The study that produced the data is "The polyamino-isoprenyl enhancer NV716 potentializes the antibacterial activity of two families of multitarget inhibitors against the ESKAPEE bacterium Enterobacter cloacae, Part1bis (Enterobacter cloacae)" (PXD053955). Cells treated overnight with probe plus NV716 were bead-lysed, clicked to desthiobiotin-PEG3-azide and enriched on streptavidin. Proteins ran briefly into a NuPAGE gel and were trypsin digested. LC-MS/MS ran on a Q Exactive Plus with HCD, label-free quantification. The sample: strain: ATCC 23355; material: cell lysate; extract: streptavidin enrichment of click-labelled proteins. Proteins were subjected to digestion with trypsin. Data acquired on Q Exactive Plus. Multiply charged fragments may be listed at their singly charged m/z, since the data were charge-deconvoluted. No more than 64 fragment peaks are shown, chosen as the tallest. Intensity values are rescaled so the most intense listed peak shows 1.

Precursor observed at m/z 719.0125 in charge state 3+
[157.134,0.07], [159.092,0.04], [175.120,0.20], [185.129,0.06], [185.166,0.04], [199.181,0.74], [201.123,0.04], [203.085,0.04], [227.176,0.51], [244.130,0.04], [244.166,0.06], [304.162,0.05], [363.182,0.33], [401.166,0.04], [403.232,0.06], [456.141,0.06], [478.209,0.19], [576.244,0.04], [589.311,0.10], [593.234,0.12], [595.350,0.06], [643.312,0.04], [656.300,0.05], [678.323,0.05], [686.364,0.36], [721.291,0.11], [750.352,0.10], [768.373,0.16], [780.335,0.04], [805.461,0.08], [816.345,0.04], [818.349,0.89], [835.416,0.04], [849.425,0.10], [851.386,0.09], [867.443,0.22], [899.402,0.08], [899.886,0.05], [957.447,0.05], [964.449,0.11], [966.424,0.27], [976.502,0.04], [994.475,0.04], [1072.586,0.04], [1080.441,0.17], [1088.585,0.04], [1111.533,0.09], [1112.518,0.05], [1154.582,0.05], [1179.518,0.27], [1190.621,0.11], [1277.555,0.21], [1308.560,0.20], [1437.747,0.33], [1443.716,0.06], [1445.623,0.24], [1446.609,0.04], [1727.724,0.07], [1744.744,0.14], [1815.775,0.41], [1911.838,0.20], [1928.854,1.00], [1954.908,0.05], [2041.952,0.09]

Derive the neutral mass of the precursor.
Subtract 1.00728 from the m/z and multiply the result by 3: 2154.016 Da.

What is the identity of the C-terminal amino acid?
The residue is arginine (R).

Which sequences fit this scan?
LLLANGQHEVDFPQDDGMR (prob. 0.99)

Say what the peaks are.
157.134,internal LA-CO
175.120,y1
185.129,internal LA
199.181,a2
227.176,b2
363.182,y3
401.166,y7-NH3²⁺
478.209,y4
593.234,y5
721.291,y6
818.349,y7
899.886,y16-NH3²⁺
1080.441,y9
1179.518,y10
1190.621,b11
1308.560,y11
1445.623,y12
1727.724,y15-NH3
1744.744,y15
1815.775,y16
1911.838,y17-NH3
1928.854,y17
2041.952,y18

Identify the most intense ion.
The ion observed at m/z 1928.854 is y17. It represents the last 17 residues (LANGQHEVDFPQDDGMR), charge 1+.

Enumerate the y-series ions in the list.
y1, y3, y4, y5, y6, y7, y9, y10, y11, y12, y15, y16, y17 and y18.